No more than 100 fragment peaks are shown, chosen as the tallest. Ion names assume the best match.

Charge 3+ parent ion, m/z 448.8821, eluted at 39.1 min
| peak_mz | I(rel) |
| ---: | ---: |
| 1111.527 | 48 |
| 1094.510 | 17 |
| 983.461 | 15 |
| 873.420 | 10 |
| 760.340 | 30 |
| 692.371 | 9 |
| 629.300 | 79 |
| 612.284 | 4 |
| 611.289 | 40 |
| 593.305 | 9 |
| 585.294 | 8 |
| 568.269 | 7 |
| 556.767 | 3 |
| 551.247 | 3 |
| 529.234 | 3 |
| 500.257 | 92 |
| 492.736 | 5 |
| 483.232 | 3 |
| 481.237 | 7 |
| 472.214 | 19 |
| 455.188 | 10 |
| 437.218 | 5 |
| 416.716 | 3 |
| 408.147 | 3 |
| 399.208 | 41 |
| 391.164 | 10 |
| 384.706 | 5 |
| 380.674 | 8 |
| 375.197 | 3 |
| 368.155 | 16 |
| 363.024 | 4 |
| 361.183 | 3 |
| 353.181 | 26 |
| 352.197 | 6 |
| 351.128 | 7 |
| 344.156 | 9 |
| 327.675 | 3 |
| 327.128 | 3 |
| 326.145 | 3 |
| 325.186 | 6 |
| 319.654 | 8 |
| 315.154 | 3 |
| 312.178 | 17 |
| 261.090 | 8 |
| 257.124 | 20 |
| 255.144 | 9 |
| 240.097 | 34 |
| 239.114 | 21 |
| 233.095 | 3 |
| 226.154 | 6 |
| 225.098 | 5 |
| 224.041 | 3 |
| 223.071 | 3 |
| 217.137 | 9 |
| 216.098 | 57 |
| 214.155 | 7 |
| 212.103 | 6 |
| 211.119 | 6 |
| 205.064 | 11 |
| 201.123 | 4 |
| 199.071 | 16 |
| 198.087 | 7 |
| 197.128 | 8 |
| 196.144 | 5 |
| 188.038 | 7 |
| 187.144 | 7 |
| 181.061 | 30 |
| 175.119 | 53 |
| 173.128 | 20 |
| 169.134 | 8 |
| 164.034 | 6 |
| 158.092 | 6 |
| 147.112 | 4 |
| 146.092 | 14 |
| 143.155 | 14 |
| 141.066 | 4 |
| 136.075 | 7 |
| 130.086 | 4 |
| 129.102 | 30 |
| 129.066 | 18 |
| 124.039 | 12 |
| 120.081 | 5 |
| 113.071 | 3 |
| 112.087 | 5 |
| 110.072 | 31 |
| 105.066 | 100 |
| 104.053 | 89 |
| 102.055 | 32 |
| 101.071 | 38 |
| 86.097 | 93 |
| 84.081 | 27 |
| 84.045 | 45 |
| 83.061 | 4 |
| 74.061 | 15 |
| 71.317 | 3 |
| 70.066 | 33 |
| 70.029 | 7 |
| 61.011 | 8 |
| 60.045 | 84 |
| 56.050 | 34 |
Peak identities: 175.119 = y1 +R, 312.178 = y2 +H, 399.208 = y3 +S, 500.257 = y4 +T, 629.300 = y5 +E, 315.154 = y5++, 760.340 = y6 +M, 380.674 = y6++, 873.420 = y7 +L, 437.218 = y7++, 216.098 = b2 +SQ, 344.156 = b3 +Q, 472.214 = b4 +Q, 585.294 = b5 +L, 158.092 = y1-NH3, 483.232 = y4-NH3, 611.289 = y5-H2O, 492.736 = y8-NH3++, 1111.527 = y9-H2O, 198.087 = b2-H2O, 199.071 = b2-NH3, 326.145 = b3-H2O, 327.128 = b3-NH3, 455.188 = b4-NH3, 568.269 = b5-NH3, 60.045 = a1, 225.098 = internal-SH, 233.095 = internal-ME-CO, 257.124 = internal-QQ, 261.090 = internal-ME, 74.061 = immonium T, 84.045 = immonium E-H2O, 86.097 = immonium L/I, 101.071 = immonium Q, 102.055 = immonium E, 104.053 = immonium M, 110.072 = immonium H, 112.087 = immonium R-NH3
Possible peptides: {"SQQQLMETSHR": "99%"}
Modified residues: none; Calculated mass: 1343.6252 Da; Precursor neutral mass: 1343.624 Da; Specificity: one end was not made by the enzyme

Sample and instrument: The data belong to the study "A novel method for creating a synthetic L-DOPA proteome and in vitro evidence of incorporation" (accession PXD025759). The biological material was derived from Homo sapiens. Conditions of this sample: strain: SH-SY5Y; material: cell lysate tryptic digest (pooled, untreated cells); treatment: tyrosinase conversion; dose: tyrosinase:peptide 2:1. Protease: trypsin. The instrument was Q Exactive.